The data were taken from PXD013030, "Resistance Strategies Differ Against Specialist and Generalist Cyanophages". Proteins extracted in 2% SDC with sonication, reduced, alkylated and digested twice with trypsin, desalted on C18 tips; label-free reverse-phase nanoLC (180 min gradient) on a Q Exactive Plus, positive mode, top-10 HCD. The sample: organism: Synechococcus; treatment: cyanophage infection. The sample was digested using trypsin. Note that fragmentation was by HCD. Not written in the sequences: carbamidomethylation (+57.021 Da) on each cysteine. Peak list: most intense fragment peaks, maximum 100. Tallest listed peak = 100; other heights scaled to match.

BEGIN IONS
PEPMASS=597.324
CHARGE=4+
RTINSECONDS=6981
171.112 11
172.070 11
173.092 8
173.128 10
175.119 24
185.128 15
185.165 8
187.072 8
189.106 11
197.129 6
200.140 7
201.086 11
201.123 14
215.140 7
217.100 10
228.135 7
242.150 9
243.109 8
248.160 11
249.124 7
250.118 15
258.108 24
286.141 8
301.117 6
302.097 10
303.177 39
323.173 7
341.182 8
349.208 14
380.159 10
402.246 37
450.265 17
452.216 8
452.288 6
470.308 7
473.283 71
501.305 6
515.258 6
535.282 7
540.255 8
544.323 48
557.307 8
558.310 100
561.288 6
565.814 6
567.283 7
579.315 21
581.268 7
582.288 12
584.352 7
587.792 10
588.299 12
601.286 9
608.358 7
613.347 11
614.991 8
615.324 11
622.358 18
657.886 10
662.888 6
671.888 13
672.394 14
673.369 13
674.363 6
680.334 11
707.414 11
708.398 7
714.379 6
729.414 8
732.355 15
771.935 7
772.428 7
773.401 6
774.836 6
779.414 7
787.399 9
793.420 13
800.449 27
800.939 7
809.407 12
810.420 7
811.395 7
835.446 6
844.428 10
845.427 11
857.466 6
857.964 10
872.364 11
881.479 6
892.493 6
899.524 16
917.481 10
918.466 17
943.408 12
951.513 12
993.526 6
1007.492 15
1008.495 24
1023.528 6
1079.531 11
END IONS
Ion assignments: 175.119: y1 +R, 303.177: y3 +GA, 402.246: y4 +V, 473.283: y5 +A, 544.323: y6 +A, 673.369: y7 +E, 787.399: y8 +N, 844.428: y9 +G, 470.308: b4, 584.352: b5 +N, 565.814: b10^2, 622.358: b11^2 +I, 671.888: b12^2 +V, 707.414: b13^2 +A, 771.935: b14^2 +E, 800.449: b15^2 +G, 857.466: b16^2 +N, 614.991: b17^3 +E, 714.379: b21^3, 557.307: b10-NH3^2, 613.347: b11-H2O^2, 662.888: b12-H2O^2, 228.135: int. AVG, 242.150: int. AAV, 258.108: int. AEG, 301.117: int. EGN, 615.324: b17^3 13C, 672.394: b12^2 13C, 857.964: b16^2 13C
Putative peptide: RVTINKDTTTIVAEGNEAAVGAR, very strong, 99%
Formula: C99H172N32O36; Matched intensity: 38%